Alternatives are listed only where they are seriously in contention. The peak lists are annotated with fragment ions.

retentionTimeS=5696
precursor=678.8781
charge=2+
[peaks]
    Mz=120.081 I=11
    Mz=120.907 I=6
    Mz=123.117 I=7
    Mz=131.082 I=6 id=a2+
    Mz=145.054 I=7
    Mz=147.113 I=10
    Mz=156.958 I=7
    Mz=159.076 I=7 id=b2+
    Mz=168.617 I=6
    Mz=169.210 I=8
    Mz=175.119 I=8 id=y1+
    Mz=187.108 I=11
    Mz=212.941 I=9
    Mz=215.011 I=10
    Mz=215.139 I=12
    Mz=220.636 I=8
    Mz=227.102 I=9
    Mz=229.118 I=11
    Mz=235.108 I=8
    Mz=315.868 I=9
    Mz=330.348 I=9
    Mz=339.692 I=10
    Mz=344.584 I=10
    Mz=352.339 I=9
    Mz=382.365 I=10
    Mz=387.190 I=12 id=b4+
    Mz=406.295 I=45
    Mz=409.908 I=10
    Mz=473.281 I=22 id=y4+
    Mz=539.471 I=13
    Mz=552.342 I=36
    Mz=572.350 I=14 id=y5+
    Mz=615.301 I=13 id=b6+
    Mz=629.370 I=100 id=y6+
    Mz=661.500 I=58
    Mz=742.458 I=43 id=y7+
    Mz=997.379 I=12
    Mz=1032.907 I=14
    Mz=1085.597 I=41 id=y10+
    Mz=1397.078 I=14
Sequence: SALDDLLGVIANR
Estimated confidence: 99%
Modifications: none
Precursor mass error: +0.6 ppm
Protein's organism: Candidatus Thiodictyon
Residues whose order the peaks leave open: S1-A2, D5-L6, I10-N12

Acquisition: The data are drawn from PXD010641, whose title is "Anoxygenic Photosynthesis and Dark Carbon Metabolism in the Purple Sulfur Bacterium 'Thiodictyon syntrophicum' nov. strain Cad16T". Species: Candidatus Thiodictyon syntrophicum str. Cad16. The sample: strain: Cad16T; genome: GCA_002813775.1; material: cells from in situ dialysis bag culture; medium: autotrophic Pfennig's medium II; setting: Lake Cadagno chemocline, in situ. Protease used: trypsin. The fragmentation method was HCD, and the measurements were made on Q Exactive.